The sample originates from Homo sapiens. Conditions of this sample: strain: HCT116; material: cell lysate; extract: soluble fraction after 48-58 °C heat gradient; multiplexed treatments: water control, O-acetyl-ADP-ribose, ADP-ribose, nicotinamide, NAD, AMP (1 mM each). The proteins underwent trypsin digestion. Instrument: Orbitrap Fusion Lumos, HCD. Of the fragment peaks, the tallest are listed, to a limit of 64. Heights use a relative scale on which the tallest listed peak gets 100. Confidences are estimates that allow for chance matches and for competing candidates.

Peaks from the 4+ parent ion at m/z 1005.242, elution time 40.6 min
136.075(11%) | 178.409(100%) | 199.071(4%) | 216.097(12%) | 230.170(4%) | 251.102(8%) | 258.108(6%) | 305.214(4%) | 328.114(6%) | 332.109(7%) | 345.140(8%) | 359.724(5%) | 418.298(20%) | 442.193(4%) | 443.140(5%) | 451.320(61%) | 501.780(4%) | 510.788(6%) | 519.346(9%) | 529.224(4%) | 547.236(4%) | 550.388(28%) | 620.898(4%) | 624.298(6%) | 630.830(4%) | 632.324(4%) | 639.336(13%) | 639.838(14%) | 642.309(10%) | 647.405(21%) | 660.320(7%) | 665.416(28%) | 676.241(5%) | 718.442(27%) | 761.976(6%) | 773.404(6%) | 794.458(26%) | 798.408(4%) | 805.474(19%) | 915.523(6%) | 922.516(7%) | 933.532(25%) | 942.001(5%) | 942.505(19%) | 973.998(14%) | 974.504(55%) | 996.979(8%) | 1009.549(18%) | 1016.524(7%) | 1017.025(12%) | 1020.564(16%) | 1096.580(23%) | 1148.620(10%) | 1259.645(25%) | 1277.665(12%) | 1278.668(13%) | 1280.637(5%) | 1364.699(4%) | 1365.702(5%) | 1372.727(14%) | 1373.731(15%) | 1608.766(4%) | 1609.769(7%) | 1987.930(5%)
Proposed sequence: [+304.2071]-ITQASQSQESEDYSQPSTSSSIIYSSQEDVK[+304.2071]
Match confidence: 99%
Could also be: n/a
Modified residues: a TMTpro tag on the N-terminus and a TMTpro tag on K31
Chemical formula: C157[13C]14H271N39[15N]4O67
Calculated monoisotopic mass: 4016.9472 Da
Explained intensity: 61%
From protein: E3 ubiquitin-protein ligase Mdm2 (MDM2, Q00987)
Residues: 382-412
Taxon: Homo sapiens
Observed mass: 4016.939 Da
Stretches of unproven order: E11-D12, Y13-Q15, P16-I22
Ion assignments: 136.075 Imm-Y, 216.097 int SQ, 251.102 int YS, 258.108 int QE, 305.214 cleaved tag, 332.109 int SED, 345.140 int SQE, 418.298 b1, 451.320 y1, 519.346 b2, 547.236 int PSTSSS, 550.388 y2, 647.405 b3, 665.416 y3, 718.442 b4, 794.458 y4, 805.474 b5, 915.523 b6-18, 922.516 y5, 933.532 b6, 1009.549 y6, 1016.524 y16^2+, 1017.025 y16^2+ isotope, 1020.564 b7, 1096.580 y7, 1148.620 b8, 1259.645 y8, 1277.665 b9, 1278.668 b9 isotope, 1364.699 b10, 1365.702 b10 isotope, 1372.727 y9, 1373.731 y9 isotope, 1608.766 b12, 1609.769 b12 isotope